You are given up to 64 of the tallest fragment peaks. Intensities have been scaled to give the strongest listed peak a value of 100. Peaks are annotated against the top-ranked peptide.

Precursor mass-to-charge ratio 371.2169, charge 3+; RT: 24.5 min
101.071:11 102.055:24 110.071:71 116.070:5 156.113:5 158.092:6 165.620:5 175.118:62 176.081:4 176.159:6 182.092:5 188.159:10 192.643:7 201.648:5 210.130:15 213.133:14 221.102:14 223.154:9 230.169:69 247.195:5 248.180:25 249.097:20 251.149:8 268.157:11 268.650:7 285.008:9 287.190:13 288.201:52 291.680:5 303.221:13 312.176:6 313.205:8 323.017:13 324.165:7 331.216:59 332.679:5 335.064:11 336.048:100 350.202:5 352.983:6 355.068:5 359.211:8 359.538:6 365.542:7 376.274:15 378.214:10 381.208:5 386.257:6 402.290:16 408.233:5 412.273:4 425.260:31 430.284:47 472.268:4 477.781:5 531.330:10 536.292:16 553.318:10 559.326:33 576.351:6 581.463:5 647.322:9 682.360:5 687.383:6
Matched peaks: immonium Q at 101.071, immonium E at 102.055, immonium H at 110.071, y1-NH3 at 158.092, y1 at 175.118, y3 2+ at 213.133, HL-CO internal at 223.154, whole tag at 230.169, HL internal at 251.149, y4-NH3 2+ at 268.650, y2 at 288.201, a1 at 303.221, b1 at 331.216, y5-H2O 2+ at 332.679, precursor-NH3 3+ at 365.542, a2 at 402.290, y3-NH3 at 408.233, b2-H2O at 412.273, y3 at 425.260, b2 at 430.284, a3 at 531.330, y4-NH3 at 536.292, y4 at 553.318, b3 at 559.326, y5 at 682.360, b4 at 687.383
Candidates, best first:
1. (tmt)-TVEQHLR	very strong
Mods: a TMT 6/10/11-plex tag on the N-terminus | Calculated monoisotopic mass: 1110.6348 Da | Measured neutral mass: 1110.629 Da

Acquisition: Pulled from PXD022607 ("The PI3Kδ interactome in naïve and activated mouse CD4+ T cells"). The sample derives from Mus musculus. Sample details: material: CD4+ T cell blasts; extract: streptavidin affinity purification; mixed: p110δ-AviTag vs control pull-down, unstimulated vs TCR-stimulated. Digestion enzyme: trypsin. These are HCD spectra acquired on Q Exactive Plus.